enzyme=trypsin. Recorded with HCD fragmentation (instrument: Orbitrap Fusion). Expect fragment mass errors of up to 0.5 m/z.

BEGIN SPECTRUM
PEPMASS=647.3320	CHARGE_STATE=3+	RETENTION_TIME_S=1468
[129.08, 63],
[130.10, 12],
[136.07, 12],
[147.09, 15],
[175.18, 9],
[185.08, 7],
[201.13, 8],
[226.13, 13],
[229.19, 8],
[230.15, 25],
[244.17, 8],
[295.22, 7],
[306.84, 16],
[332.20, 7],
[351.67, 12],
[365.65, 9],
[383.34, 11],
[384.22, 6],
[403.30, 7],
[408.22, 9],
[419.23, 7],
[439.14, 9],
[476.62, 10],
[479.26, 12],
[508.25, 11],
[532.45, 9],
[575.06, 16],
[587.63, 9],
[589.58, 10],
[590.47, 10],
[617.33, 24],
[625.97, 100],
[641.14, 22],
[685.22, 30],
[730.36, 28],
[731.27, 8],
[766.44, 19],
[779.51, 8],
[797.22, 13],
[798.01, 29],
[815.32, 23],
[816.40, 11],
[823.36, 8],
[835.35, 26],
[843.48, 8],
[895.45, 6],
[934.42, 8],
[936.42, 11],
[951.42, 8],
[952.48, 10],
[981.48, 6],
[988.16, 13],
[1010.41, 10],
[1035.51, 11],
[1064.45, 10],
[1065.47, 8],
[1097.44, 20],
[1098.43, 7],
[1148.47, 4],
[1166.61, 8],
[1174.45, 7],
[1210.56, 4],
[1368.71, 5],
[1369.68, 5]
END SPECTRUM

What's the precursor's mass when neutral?
That works out to 1938.974 Da: (m/z − 1.00728) × 3.

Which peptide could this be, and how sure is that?
1) AM[Oxidation]RELLLSDEYAEQKK 99%

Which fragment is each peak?
147.09 y1, 403.30 y3, 766.44 y6, 895.45 y7, 1010.41 y8, 1097.44 y9, 1210.56 y10, 617.33 b5, 730.36 b6, 365.65 b6²⁺, 843.48 b7, 1174.45 b10, 587.63 b10²⁺, 129.08 y1-H2O, 201.13 b2-H2O, 136.07 immonium Y, 731.27 b6+i, 1098.43 y9+i

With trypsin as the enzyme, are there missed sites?
The peptide has 2, after R3 and K15.